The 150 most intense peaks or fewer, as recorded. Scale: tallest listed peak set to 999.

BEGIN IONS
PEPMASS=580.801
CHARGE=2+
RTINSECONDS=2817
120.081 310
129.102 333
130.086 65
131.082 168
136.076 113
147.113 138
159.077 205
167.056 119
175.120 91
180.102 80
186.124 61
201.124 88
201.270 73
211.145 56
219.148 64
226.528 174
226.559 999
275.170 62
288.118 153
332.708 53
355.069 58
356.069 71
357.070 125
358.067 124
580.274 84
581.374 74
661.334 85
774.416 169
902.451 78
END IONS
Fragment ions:
129.10: y1-H2O
159.08: b2
774.42: y6
131.08: a2
288.12: b3
147.11: y1
661.33: y5
130.09: y1-NH3
275.17: y2
Best candidate: SAEVLAWEQK (prob. 0.99)
Modifications: none; Formula: C52H81N13O17; Calculated mass: 1159.5873 Da; Intensity explained: 32%; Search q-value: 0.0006; Observed mass: 1159.587 Da

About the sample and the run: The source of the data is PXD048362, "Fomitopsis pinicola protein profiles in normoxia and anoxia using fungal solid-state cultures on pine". Sample origin: Fomitopsis pinicola. The digestion used trypsin. Recorded on Orbitrap Exploris 480.